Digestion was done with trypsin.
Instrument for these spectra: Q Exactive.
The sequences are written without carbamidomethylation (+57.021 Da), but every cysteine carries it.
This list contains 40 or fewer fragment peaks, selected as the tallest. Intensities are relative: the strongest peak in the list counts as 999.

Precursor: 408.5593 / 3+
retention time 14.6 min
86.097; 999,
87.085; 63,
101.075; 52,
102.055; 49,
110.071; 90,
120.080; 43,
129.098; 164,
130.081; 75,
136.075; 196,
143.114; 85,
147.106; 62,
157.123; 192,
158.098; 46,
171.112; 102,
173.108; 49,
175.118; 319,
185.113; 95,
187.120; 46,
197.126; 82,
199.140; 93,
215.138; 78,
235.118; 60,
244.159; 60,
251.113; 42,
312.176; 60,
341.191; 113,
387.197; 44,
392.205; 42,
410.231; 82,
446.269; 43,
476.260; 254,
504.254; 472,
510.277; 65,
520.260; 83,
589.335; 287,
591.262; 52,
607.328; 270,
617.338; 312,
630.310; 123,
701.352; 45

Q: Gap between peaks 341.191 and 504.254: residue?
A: The two peaks differ by 163.063; this matches tyrosine (Y), residue mass 163.063.

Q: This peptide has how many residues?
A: 10 residues in total.

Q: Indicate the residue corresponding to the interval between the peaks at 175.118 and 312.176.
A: Delta = 137.058; match: histidine (H) (residue mass 137.059).

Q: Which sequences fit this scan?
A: RPSYLPTPHR (high)

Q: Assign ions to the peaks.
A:
mz,ion
86.097,imm. L/I
504.254,b(4)
175.118,y(1)
617.338,b(5)
607.328,y(5)
476.260,a(4)
136.075,imm. Y
341.191,b(3)
110.071,imm. H
510.277,y(4)
312.176,y(2)
235.118,PH internal
392.205,y(3)-NH3

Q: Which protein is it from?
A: Potassium voltage-gated channel subfamily A member 6 (Kcna6, Q61923), residues 509 to 518.

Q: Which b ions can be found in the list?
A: b3, b4 and b5.

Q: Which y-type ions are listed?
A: y1, y2, y4 and y5.